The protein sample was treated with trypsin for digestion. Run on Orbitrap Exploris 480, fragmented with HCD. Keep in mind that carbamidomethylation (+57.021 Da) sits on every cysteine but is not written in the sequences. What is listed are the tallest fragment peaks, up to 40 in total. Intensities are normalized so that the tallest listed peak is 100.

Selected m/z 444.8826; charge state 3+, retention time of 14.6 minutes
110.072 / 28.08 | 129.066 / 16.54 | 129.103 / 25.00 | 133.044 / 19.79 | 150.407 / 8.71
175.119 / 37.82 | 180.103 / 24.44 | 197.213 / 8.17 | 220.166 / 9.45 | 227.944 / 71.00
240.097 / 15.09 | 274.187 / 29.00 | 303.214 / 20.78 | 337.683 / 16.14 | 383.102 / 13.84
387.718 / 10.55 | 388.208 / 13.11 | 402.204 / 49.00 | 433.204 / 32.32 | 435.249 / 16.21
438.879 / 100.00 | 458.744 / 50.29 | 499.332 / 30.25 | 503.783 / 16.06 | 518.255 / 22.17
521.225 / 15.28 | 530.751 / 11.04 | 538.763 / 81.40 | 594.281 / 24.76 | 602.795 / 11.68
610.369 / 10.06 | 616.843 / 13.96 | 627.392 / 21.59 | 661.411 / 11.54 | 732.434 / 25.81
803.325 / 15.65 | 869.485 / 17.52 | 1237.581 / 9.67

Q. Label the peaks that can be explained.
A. 175.119 (y(1) +R) | 274.187 (y(2) +V) | 518.255 (y(4) +DE) | 337.683 (y(5) 2+ +R) | 402.204 (y(6) 2+ +E) | 458.744 (y(7) 2+ +I) | 538.763 (y(8) 2+ +C) | 602.795 (y(9) 2+ +Q) | 594.281 (y(9)-NH3 2+) | 240.097 (b(2)-NH3) | 521.225 (b(8)-H2O 2+) | 438.879 (precursor-H2O 3+) | 133.044 (Imm-C(cam))

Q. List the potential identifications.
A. QQCIERDEVR, near certain

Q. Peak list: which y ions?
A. y1, y2, y4, y5, y6, y7, y8 and y9.

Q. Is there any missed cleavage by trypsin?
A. The number of missed sites is 1: after R6.